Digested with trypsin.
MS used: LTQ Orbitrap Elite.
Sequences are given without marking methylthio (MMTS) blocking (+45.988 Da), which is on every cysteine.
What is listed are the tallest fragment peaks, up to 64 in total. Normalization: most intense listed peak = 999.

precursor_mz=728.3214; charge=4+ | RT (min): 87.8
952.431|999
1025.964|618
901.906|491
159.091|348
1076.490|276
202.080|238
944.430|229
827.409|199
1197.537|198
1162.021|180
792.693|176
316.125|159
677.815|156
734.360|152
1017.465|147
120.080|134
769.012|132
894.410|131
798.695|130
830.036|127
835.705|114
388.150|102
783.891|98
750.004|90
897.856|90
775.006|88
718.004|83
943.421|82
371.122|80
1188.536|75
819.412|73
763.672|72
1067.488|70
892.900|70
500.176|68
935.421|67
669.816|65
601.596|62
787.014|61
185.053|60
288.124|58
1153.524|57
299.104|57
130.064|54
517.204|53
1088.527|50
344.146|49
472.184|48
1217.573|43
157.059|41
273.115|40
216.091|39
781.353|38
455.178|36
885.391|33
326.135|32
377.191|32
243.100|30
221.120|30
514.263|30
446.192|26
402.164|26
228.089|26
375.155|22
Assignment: SNWEAGNTFTCSVLHEGLHNH[+15.9949]HTEK
Confidence: 0.45
Also possible: SNWEAGNTFTCSVLHEGLH[+15.9949]NHHTEK - 0.05; SNWEAGNTFTCSVLHEGLHNHH[+15.9949]TEK - 0.05; another sequence or form - 0.45
Interpreted peaks, taking the likeliest candidate:
ion	m/z
F immonium	120.080
W immonium	159.091
b2-NH3	185.053
b2	202.080
b4-NH3	500.176
y4	514.263
b4	517.204
y11²⁺	677.815
y12²⁺	734.360
y6	781.353
y13²⁺	783.891
y21³⁺	798.695
y14²⁺	827.409
y15-H2O²⁺	892.900
y15²⁺	901.906
y16-H2O²⁺	943.421
y16²⁺	952.431
y17²⁺	1025.964
y18-H2O²⁺	1067.488
y18²⁺	1076.490
y9	1088.527
y20²⁺	1162.021
y21-H2O²⁺	1188.536
y21²⁺	1197.537
y10	1217.573